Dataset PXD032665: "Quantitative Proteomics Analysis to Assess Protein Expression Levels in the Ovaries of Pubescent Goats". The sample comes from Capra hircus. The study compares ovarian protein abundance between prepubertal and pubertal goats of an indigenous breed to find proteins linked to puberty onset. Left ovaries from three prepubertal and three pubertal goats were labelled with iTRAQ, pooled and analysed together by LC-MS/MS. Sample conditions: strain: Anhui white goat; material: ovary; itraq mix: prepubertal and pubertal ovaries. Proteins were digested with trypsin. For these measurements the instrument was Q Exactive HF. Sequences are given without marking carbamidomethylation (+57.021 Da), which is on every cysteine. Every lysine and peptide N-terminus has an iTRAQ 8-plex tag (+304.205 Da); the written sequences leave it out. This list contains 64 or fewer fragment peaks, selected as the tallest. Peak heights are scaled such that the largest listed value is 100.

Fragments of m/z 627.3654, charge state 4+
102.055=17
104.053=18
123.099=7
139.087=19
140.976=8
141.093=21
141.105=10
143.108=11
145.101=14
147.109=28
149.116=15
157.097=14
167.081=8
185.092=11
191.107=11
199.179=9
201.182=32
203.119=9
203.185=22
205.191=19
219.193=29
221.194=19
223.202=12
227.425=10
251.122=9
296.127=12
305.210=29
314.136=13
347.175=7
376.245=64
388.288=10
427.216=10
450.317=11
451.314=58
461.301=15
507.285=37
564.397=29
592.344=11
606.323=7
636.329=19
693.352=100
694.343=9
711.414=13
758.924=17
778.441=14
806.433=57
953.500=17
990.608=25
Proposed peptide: AMEGIFMKPSELLK
Probability: 99%
PTMs: only the fixed ones
Bonds covered: 9 of 13
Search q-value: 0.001
Precursor neutral mass: 2505.432 Da
Residues the ladder does not order: M7-K8, P9-L12
Labelled peaks: {"102.055": "immonium E", "104.053": "immonium M", "157.097": "int PS-CO", "167.081": "int PS-H2O", "185.092": "int PS", "305.210": "intact tag", "376.245": "b_1", "427.216": "int PSEL", "451.314": "y_1", "507.285": "b_2", "564.397": "y_2", "636.329": "b_3", "693.352": "b_4", "711.414": "int FMK", "758.924": "b_8^2+", "778.441": "a_5", "806.433": "b_5", "953.500": "b_6", "990.608": "y_6"}